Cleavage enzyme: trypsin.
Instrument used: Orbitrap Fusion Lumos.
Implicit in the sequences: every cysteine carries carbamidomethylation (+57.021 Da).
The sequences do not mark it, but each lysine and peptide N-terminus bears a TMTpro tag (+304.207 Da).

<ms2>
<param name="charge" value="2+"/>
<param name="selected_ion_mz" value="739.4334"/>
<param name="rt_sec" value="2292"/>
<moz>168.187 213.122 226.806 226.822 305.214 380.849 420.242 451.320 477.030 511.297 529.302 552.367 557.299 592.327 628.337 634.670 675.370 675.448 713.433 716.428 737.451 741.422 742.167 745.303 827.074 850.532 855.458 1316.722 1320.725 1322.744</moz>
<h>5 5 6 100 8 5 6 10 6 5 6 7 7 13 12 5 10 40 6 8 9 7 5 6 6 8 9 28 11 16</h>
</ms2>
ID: S(fo)HALNATK (90%)
Chemical formula: C52[13C]14H110N14[15N]4O19
Mass error: -1.6 ppm
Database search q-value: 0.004
Ion assignments:
451.32 → y1 +K
552.37 → y2 +T
737.45 → y4 +NA
850.53 → y5 +L
420.24 → b1 +S(fo)
557.30 → b2 +H
628.34 → b3 +A
741.42 → b4 +L
855.46 → b5 +N
529.30 → a2
305.21 → cleaved tag